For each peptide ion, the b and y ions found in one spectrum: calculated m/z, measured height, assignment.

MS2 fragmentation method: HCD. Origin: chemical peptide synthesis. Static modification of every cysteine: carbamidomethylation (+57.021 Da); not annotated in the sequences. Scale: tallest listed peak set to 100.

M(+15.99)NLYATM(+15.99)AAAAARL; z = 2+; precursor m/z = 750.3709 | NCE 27
262.086 / 76 (b2)
288.203 / 8 (y2)
359.240 / 11 (y3)
375.170 / 100 (b3)
430.277 / 17 (y4)
446.239 / 1 (y9 2+)
501.314 / 18 (y5)
538.233 / 16 (b4)
563.290 / 3 (y11 2+)
572.352 / 15 (y6)
609.270 / 7 (b5)
619.832 / 3 (y12 2+)
643.389 / 17 (y7)
684.824 / 2 (b13 2+)
790.424 / 14 (y8)
891.472 / 36 (y9)
928.390 / 2 (b8)
962.509 / 56 (y10)
999.427 / 2 (b9)
1070.464 / 2 (b10)
1125.572 / 62 (y11)
1238.656 / 12 (y12)
1352.699 / 2 (y13)

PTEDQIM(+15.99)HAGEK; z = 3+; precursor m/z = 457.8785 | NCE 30
147.113 / 65 (y1)
199.108 / 45 (b2)
271.140 / 14 (y5 2+)
276.155 / 6 (y2)
328.150 / 6 (b3)
333.177 / 55 (y3)
344.658 / 13 (y6 2+)
401.200 / 17 (y7 2+)
404.214 / 78 (y4)
443.177 / 42 (b4)
465.229 / 5 (y8 2+)
484.711 / 18 (b8 2+)
520.229 / 8 (b9 2+)
522.743 / 39 (y9 2+)
541.273 / 100 (y5)
571.236 / 67 (b5)
587.264 / 44 (y10 2+)
613.261 / 8 (b11 2+)
637.788 / 99 (y11 2+)
684.320 / 24 (b6)
688.308 / 70 (y6)
801.392 / 33 (y7)
831.355 / 5 (b7)
929.451 / 13 (y8)
1044.478 / 28 (y9)

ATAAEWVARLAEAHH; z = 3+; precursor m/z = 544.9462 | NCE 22
173.092 / 24 (b2)
244.129 / 3 (b3)
315.166 / 5 (b4)
417.222 / 2 (y7 2+)
444.209 / 3 (b5)
452.741 / 6 (y8 2+)
478.751 / 3 (b9 2+)
502.275 / 7 (y9 2+)
595.315 / 20 (y10 2+)
659.836 / 25 (y11 2+)
677.337 / 2 (y6)
695.355 / 38 (y12 2+)
730.873 / 100 (y13 2+)
781.397 / 6 (y14 2+)

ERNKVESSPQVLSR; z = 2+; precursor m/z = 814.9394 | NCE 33
175.119 / 37 (y1)
262.151 / 9 (y2)
286.151 / 20 (b2)
375.235 / 7 (y3)
400.194 / 11 (b3)
528.289 / 8 (b4)
578.291 / 5 (b10 2+)
615.346 / 4 (y11 2+)
627.826 / 11 (b11 2+)
684.367 / 9 (b12 2+)
699.415 / 14 (y6)
750.418 / 100 (y13 2+)
756.400 / 26 (b6)
786.447 / 10 (y7)
873.479 / 43 (y8)
930.464 / 13 (b8)
1002.521 / 32 (y9)
1101.590 / 17 (y10)
1155.575 / 6 (b10)
1229.685 / 17 (y11)
1254.644 / 6 (b11)
1343.728 / 25 (y12)
1454.760 / 11 (b13)

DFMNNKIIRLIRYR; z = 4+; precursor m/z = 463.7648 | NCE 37
175.119 / 31 (y1)
263.103 / 21 (b2)
338.182 / 5 (y2)
368.245 / 2 (y8 3+)
410.943 / 8 (y9 3+)
438.780 / 6 (y6 2+)
448.958 / 21 (y10 3+)
486.972 / 68 (y11 3+)
495.322 / 7 (y7 2+)
530.652 / 100 (y12 3+)
551.864 / 19 (y8 2+)
615.911 / 17 (y9 2+)
672.933 / 20 (y10 2+)
729.954 / 30 (y11 2+)

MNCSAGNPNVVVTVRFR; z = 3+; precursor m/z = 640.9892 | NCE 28
175.119 / 3 (y1)
246.091 / 23 (b2)
406.121 / 12 (b3)
438.774 / 2 (y7 2+)
593.856 / 49 (y10 2+)
650.878 / 12 (y11 2+)
679.389 / 83 (y12 2+)
714.907 / 68 (y13 2+)
758.423 / 100 (y14 2+)
838.438 / 99 (y15 2+)
895.460 / 17 (y16 2+)

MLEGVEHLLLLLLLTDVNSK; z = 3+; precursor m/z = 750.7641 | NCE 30
147.113 / 5 (y1)
234.145 / 11 (y2)
245.132 / 21 (b2)
348.188 / 29 (y3)
374.174 / 4 (b3)
447.256 / 30 (y4)
455.229 / 5 (b8 2+)
511.771 / 16 (b9 2+)
562.283 / 39 (y5)
568.313 / 30 (b10 2+)
624.855 / 36 (b11 2+)
663.331 / 95 (y6)
681.397 / 6 (b12 2+)
776.415 / 100 (y7)
796.366 / 5 (b7)
889.499 / 63 (y8)
909.450 / 27 (b8)
1002.583 / 21 (y9)
1003.580 / 18 (y18 2+)
1022.534 / 52 (b9)
1115.667 / 10 (y10)
1135.618 / 68 (b10)
1248.702 / 61 (b11)
1361.786 / 22 (b12)
1474.870 / 3 (b13)

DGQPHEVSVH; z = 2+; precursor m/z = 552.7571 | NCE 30
156.077 / 80 (y1)
173.056 / 15 (b2)
255.145 / 7 (y2)
301.114 / 17 (b3)
342.177 / 9 (y3)
354.177 / 12 (y6 2+)
402.704 / 100 (y7 2+)
441.246 / 10 (y4)
495.244 / 16 (y9 2+)
535.226 / 6 (b5)
570.288 / 14 (y5)
664.269 / 9 (b6)
707.347 / 11 (y6)
763.337 / 12 (b7)
804.400 / 80 (y7)
850.369 / 8 (b8)
949.437 / 8 (b9)

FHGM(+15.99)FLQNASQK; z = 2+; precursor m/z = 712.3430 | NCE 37
147.113 / 13 (y1)
275.171 / 7 (y2)
285.135 / 100 (b2)
342.156 / 19 (b3)
362.203 / 18 (y3)
375.176 / 2 (b6 2+)
433.241 / 10 (y4)
489.191 / 8 (b4)
496.226 / 2 (b8 2+)
547.283 / 13 (y5)
636.260 / 6 (b5)
638.809 / 5 (y11 2+)
675.342 / 8 (y6)
749.344 / 6 (b6)
788.426 / 7 (y7)
877.403 / 4 (b7)
935.495 / 6 (y8)
991.445 / 2 (b8)
1062.483 / 2 (b9)
1139.551 / 7 (y10)

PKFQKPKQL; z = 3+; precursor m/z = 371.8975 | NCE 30
132.102 / 37 (y1)
226.155 / 100 (b2)
243.158 / 9 (y4 2+)
260.160 / 15 (y2)
315.192 / 21 (b5 2+)
363.719 / 4 (b6 2+)
371.235 / 6 (y6 2+)
373.223 / 21 (b3)
388.255 / 9 (y3)
427.766 / 12 (b7 2+)
444.769 / 9 (y7 2+)
485.308 / 37 (y4)
491.795 / 11 (b8 2+)
508.816 / 13 (y8 2+)
613.403 / 8 (y5)
629.377 / 14 (b5)
741.462 / 7 (y6)
888.530 / 3 (y7)

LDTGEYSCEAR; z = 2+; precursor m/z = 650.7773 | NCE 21
175.119 / 4 (y1)
229.118 / 30 (b2)
246.156 / 7 (y2)
330.166 / 15 (b3)
375.199 / 5 (y3)
387.187 / 5 (b4)
457.687 / 2 (y7 2+)
486.198 / 2 (y8 2+)
516.230 / 24 (b5)
535.229 / 14 (y4)
536.722 / 100 (y9 2+)
594.235 / 10 (y10 2+)
622.261 / 42 (y5)
679.293 / 12 (b6)
766.325 / 4 (b7)
785.325 / 64 (y6)
914.367 / 17 (y7)
971.389 / 36 (y8)
1055.399 / 3 (b9)
1072.436 / 35 (y9)
1187.463 / 14 (y10)

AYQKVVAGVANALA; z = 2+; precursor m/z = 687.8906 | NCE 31
203.139 / 31 (y2)
235.108 / 14 (b2)
274.176 / 3 (y3)
363.166 / 15 (b3)
388.219 / 2 (y4)
409.232 / 9 (b8 2+)
458.766 / 34 (b9 2+)
459.256 / 15 (y5)
491.261 / 7 (b4)
494.285 / 27 (b10 2+)
551.306 / 23 (b11 2+)
586.825 / 100 (b12 2+)
590.330 / 19 (b5)
615.346 / 1 (y7)
686.383 / 2 (y8)
689.398 / 28 (b6)
760.435 / 19 (b7)
817.457 / 26 (b8)
916.525 / 32 (b9)
987.562 / 27 (b10)
1101.605 / 6 (b11)
1172.642 / 17 (b12)

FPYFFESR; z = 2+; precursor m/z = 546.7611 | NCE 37
175.119 / 13 (y1)
245.128 / 24 (b2)
262.151 / 45 (y2)
391.194 / 10 (y3)
408.192 / 10 (b3)
473.227 / 5 (y7 2+)
538.262 / 38 (y4)
555.260 / 2 (b4)
685.330 / 100 (y5)
831.371 / 4 (b6)
848.394 / 99 (y6)
945.446 / 21 (y7)

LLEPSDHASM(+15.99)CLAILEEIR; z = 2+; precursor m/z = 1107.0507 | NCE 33
175.119 / 65 (y1)
227.175 / 91 (b2)
288.203 / 100 (y2)
356.218 / 35 (b3)
417.246 / 44 (y3)
546.288 / 56 (y4)
655.330 / 18 (b6)
659.372 / 97 (y5)
772.456 / 59 (y6)
779.889 / 15 (y13 2+)
792.389 / 62 (b7)
843.493 / 65 (y7)
863.426 / 68 (b8)
880.919 / 18 (y15 2+)
898.932 / 50 (b16 2+)
929.445 / 94 (y16 2+)
950.458 / 15 (b9)
956.578 / 18 (y8)
1116.608 / 47 (y9)
1350.676 / 32 (y11)
1421.713 / 32 (y12)